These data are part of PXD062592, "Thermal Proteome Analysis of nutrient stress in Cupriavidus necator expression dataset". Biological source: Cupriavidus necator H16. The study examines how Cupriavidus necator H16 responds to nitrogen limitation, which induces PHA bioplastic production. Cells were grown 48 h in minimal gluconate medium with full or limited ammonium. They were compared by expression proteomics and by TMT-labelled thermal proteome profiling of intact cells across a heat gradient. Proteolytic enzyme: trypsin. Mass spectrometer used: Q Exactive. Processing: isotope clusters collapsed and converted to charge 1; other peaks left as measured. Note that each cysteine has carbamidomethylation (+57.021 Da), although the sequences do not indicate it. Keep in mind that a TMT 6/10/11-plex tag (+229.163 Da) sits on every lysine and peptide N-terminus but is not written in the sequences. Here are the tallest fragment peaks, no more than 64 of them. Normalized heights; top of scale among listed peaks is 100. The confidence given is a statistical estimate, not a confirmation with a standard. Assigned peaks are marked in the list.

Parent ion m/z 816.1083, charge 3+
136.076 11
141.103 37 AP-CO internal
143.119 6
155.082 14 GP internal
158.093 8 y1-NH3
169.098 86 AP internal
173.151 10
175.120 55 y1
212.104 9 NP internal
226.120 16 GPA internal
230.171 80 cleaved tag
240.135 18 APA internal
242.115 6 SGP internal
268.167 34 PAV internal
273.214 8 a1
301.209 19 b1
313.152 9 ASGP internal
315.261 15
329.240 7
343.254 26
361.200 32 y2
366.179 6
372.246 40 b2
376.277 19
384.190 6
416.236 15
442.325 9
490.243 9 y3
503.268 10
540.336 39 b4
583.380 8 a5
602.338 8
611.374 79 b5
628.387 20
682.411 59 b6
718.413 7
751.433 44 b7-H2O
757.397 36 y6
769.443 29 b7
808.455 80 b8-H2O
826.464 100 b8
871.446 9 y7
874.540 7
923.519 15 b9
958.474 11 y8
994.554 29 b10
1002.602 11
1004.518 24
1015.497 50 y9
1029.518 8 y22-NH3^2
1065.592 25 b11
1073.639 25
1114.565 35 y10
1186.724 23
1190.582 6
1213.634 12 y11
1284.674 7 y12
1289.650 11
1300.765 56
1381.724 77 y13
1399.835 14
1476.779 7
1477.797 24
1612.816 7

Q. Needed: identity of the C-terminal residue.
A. Arginine [R].

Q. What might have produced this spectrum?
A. AAPAAASGPAAPAVVGSNPAVEWR
ID confidence: 99%